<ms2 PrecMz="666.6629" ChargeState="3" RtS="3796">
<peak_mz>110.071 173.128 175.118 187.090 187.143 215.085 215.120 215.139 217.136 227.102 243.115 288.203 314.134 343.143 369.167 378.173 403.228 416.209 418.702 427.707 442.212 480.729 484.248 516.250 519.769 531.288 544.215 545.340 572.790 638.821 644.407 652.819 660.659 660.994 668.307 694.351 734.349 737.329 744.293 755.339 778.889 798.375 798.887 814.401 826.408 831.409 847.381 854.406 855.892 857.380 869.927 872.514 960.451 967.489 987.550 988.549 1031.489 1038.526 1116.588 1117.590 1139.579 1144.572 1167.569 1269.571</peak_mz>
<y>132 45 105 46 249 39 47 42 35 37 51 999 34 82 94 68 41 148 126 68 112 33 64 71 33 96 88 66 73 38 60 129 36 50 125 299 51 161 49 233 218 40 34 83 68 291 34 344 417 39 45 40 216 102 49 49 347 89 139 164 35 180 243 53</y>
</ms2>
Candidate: none found
Observed mass: 1996.967 Da

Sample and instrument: The biological source of the sample is Homo sapiens. Experimental condition: strain: HEK293T; material: cells; treatment: bait: NME4. Proteolytic enzyme: trypsin. Spectra were recorded on Q Exactive HF using HCD fragmentation.